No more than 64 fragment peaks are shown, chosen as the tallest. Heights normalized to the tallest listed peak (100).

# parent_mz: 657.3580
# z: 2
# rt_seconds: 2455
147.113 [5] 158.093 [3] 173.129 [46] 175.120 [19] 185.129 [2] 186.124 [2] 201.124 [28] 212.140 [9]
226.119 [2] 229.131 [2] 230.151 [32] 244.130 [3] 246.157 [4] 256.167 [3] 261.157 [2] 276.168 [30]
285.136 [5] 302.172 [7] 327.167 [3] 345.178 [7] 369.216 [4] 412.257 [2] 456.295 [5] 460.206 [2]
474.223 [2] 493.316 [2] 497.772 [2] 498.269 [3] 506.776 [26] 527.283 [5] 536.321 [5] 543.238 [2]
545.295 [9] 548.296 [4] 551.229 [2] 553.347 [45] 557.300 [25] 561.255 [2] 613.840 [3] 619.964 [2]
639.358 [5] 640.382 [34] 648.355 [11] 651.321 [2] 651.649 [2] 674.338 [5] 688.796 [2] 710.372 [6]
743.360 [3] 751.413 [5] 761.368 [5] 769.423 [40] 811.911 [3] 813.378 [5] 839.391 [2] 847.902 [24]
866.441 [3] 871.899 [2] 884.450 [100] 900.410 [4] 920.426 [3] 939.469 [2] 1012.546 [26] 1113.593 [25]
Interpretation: SLTKDESPPLAR
Confidence in the match: near certain, 99%
Not ruled out: -
Modified residues: none; Monoisotopic mass: 1312.6987 Da; Intensity explained: 81%; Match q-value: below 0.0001; Protein: Endoplasmin-like protein (101743498, H9U396); Position in protein: 367-378; Organism: Bombyx mori; Measured neutral mass: 1312.701 Da; Residues whose order the peaks leave open: P9-L10
Matched peaks: 884.450 = y8 | 173.129 = a2 | 553.347 = y5 | 769.423 = y7 | 640.382 = y6 | 230.151 = int TK | 201.124 = b2 | 506.776 = y9^2 | 1012.546 = y9 | 557.300 = y10^2 | 1113.593 = y10 | 175.120 = y1 | 648.355 = p-H2O^2 | 212.140 = int TK-H2O | 545.295 = b5 | 302.172 = b3 | 345.178 = int TKD | 456.295 = y4 | 674.338 = b6 | 751.413 = y7-H2O | 761.368 = b7 | 527.283 = b5-H2O | 536.321 = y5-NH3 | 246.157 = y2 | 548.296 = y10-H2O^2 | 244.130 = int KD | 613.840 = y11^2 | 743.360 = b7-H2O | 866.441 = y8-H2O | 158.093 = y1-NH3 | 327.167 = int TKD-H2O | 474.223 = int TKDE | 497.772 = y9-H2O^2 | 185.129 = int LA | 412.257 = b4-H2O | 229.131 = y2-NH3 | 460.206 = int KDES

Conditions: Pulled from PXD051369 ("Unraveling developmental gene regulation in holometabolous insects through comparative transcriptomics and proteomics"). The sample was taken from Bombyx mori. Sample conditions: material: whole animal; time: pupa, day 3 post-pupation; stage: pupa. Digest: trypsin. Mass spectrometer: Orbitrap Exploris 480. Fragmentation method: HCD.